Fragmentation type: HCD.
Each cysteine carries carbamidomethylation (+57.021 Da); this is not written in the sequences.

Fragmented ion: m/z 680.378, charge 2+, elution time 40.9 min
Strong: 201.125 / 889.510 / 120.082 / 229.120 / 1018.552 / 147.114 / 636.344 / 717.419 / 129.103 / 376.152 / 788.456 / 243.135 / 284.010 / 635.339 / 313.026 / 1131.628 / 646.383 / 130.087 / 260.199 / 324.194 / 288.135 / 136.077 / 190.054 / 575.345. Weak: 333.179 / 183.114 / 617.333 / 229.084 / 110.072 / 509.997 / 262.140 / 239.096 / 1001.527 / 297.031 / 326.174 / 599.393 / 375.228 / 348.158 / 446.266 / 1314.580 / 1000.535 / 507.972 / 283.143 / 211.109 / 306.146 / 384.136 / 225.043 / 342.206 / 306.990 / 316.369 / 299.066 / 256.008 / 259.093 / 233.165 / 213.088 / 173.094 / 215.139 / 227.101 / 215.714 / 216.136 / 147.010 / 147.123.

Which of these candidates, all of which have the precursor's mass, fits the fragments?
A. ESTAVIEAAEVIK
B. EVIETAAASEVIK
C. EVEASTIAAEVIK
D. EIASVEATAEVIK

Option B, EVIETAAASEVIK.

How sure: 0.99
Peak labels: 129.103 = y1-H2O; 130.087 = y1-NH3; 147.114 = y1; 173.094 = int TA; 201.125 = a2; 211.109 = b2-H2O; 215.139 = int IE-CO; 229.120 = b2; 243.135 = int IE; 260.199 = y2; 324.194 = b3-H2O; 342.206 = b3; 575.345 = y5; 646.383 = y6; 717.419 = y7; 788.456 = y8; 889.510 = y9; 1000.535 = y10-H2O; 1001.527 = y10-NH3; 1018.552 = y10; 1131.628 = y11